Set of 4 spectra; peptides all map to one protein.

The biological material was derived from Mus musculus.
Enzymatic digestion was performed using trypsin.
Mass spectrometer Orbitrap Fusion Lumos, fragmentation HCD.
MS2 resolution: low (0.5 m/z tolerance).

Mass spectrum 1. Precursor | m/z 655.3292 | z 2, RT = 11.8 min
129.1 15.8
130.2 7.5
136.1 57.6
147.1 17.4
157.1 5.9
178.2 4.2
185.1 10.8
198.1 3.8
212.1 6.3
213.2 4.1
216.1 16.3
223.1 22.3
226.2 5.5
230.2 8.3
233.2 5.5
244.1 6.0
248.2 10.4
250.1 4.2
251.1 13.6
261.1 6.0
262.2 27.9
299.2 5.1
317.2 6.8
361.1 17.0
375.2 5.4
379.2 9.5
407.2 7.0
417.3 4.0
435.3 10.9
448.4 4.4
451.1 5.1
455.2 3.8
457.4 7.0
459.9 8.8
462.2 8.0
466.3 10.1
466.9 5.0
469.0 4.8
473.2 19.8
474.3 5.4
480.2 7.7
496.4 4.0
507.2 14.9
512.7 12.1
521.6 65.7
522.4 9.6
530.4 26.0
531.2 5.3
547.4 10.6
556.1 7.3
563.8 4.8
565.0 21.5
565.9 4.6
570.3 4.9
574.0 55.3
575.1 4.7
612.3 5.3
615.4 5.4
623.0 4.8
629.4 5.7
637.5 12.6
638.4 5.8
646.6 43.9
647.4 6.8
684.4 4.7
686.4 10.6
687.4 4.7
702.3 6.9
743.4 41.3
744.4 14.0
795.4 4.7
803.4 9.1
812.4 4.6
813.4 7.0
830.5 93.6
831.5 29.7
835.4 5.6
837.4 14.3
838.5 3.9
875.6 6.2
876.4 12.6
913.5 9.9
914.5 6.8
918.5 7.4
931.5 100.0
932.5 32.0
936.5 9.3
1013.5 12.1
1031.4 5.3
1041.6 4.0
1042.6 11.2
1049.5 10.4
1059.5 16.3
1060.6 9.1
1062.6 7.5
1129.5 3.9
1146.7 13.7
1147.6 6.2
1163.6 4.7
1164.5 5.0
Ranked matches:
* YSQTSGGRPGATK (confidence 99%)
Fragment assignments: 147.1 = y1; 248.2 = y2; 473.2 = y5; 629.4 = y6; 686.4 = y7; 743.4 = y8; 830.5 = y9; 931.5 = y10; 466.3 = y10^2+; 1059.5 = y11; 530.4 = y11^2+; 1146.7 = y12; 574.0 = y12^2+; 251.1 = b2; 379.2 = b3; 480.2 = b4; 837.4 = b8; 1062.6 = b11; 1163.6 = b12; 129.1 = y1-H2O; 230.2 = y2-H2O; 612.3 = y6-NH3; 812.4 = y9-H2O; 813.4 = y9-NH3; 913.5 = y10-H2O; 1041.6 = y11-H2O; 1129.5 = y12-NH3; 565.0 = y12-H2O^2+; 233.2 = b2-H2O; 361.1 = b3-H2O; 462.2 = b4-H2O; 223.1 = a2; 646.6 = prec-H2O^2+; 474.3 = y5 isotope; 687.4 = y7 isotope; 744.4 = y8 isotope; 831.5 = y9 isotope; 838.5 = b8 isotope; 932.5 = y10 isotope; 1060.6 = y11 isotope; 1147.6 = y12 isotope

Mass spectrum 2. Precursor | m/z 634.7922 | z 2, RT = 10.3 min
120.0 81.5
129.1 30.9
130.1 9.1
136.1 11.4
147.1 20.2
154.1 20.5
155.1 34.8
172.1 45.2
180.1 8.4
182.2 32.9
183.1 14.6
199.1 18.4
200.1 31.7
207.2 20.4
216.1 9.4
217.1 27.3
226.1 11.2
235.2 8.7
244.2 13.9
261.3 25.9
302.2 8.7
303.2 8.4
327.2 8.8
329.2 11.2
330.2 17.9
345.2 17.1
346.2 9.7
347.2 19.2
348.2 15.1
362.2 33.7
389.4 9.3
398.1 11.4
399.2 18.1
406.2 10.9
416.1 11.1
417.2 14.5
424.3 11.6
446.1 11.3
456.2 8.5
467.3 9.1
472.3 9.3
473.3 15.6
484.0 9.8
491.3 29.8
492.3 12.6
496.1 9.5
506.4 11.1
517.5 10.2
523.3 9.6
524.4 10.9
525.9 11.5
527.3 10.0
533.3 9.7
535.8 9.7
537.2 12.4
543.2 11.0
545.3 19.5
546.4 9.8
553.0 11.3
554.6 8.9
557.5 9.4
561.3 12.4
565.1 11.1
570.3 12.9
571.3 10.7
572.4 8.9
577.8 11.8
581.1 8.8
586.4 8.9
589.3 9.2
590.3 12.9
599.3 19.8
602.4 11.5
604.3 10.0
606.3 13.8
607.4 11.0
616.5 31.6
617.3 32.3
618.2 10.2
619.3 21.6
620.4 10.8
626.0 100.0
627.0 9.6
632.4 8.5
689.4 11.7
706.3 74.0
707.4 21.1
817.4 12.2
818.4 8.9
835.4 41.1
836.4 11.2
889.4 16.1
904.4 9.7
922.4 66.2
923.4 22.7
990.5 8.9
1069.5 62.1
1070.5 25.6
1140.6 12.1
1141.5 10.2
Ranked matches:
* QAFSESQETNK (confidence 99%)
Fragment assignments: 147.1 = y1; 261.3 = y2; 362.2 = y3; 491.3 = y4; 619.3 = y5; 706.3 = y6; 835.4 = y7; 922.4 = y8; 1069.5 = y9; 1140.6 = y10; 200.1 = b2; 347.2 = b3; 129.1 = y1-H2O; 689.4 = y6-NH3; 817.4 = y7-H2O; 904.4 = y8-H2O; 182.2 = b2-H2O; 329.2 = b3-H2O; 330.2 = b3-NH3; 416.1 = b4-H2O; 417.2 = b4-NH3; 889.4 = b8-H2O; 990.5 = b9-H2O; 172.1 = a2; 406.2 = a4; 626.0 = prec-H2O^2+; 120.0 = immonium F; 492.3 = y4 isotope; 620.4 = y5 isotope; 707.4 = y6 isotope; 836.4 = y7 isotope; 923.4 = y8 isotope; 1070.5 = y9 isotope; 1141.5 = y10 isotope

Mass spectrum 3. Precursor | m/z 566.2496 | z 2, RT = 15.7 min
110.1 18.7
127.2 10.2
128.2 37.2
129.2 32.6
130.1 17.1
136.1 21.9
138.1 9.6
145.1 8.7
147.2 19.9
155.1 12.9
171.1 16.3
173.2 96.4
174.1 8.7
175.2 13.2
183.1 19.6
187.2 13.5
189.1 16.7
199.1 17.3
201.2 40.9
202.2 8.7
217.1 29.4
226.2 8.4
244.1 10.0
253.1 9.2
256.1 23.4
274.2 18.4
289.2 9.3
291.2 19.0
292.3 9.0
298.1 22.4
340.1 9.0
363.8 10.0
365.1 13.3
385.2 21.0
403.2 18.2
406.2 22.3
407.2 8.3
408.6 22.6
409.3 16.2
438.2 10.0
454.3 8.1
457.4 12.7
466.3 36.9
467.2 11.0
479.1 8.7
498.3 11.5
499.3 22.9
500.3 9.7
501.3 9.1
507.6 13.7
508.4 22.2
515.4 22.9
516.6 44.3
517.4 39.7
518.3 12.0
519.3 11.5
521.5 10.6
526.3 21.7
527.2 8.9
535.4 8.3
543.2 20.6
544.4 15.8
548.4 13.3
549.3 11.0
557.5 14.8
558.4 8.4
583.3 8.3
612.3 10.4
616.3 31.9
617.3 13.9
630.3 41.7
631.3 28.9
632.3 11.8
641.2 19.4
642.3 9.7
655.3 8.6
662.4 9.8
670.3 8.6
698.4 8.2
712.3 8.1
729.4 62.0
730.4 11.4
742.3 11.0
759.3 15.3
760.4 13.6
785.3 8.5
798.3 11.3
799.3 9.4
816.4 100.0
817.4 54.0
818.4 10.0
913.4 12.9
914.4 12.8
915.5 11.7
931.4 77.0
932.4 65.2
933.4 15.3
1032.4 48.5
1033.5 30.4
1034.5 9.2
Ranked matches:
* VTDGESHDGSK (confidence 99%)
Fragment assignments: 147.2 = y1; 291.2 = y3; 406.2 = y4; 543.2 = y5; 630.3 = y6; 759.3 = y7; 816.4 = y8; 931.4 = y9; 466.3 = y9^2+; 1032.4 = y10; 516.6 = y10^2+; 201.2 = b2; 217.1 = y2-NH3; 274.2 = y3-NH3; 526.3 = y5-NH3; 612.3 = y6-H2O; 742.3 = y7-NH3; 798.3 = y8-H2O; 913.4 = y9-H2O; 183.1 = b2-H2O; 298.1 = b3-H2O; 173.2 = a2; 557.5 = prec-H2O^2+; 110.1 = immonium H; 407.2 = y4 isotope; 527.2 = y5-NH3 isotope; 817.4 = y8 isotope; 1033.5 = y10 isotope

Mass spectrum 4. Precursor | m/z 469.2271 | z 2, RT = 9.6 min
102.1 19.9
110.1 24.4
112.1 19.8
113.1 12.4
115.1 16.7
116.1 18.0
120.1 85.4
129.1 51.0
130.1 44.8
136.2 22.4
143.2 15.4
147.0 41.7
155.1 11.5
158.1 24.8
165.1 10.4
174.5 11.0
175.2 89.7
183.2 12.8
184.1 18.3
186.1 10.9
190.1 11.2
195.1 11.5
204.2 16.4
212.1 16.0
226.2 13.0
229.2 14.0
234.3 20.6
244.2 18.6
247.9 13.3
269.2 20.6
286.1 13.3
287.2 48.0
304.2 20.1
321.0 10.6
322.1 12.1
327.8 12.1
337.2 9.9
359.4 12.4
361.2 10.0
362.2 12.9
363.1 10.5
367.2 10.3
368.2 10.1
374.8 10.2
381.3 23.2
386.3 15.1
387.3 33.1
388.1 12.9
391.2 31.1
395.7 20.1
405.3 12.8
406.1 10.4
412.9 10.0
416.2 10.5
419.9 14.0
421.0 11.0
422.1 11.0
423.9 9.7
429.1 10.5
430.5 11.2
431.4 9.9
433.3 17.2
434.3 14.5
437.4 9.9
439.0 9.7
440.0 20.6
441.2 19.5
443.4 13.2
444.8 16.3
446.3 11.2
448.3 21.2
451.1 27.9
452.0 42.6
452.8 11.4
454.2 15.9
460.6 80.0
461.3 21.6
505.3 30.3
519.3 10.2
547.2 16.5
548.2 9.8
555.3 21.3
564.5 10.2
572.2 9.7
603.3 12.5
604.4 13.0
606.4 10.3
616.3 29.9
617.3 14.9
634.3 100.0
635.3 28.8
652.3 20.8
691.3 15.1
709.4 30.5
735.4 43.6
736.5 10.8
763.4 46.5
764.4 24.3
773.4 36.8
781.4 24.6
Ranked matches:
* FRENSER (confidence 99%)
Fragment assignments: 175.2 = y1; 391.2 = y3; 505.3 = y4; 634.3 = y5; 433.3 = b3; 547.2 = b4; 763.4 = b6; 158.1 = y1-NH3; 416.2 = b3-NH3; 405.3 = a3; 287.2 = b2-NH3 or y2-NH3; 304.2 = y2 or b2; 616.3 = b5-H2O or y5-H2O; 460.6 = prec-H2O^2+; 635.3 = y5 isotope; 764.4 = b6 isotope

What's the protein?
Integrin alpha-2 (Itga2, Q62469).

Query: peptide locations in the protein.
YSQTSGGRPGATK (261-273), VTDGESHDGSK (278-288), FRENSER (714-720), QAFSESQETNK (908-918).

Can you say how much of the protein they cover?
Sequence coverage: 42/1178 residues, 4%.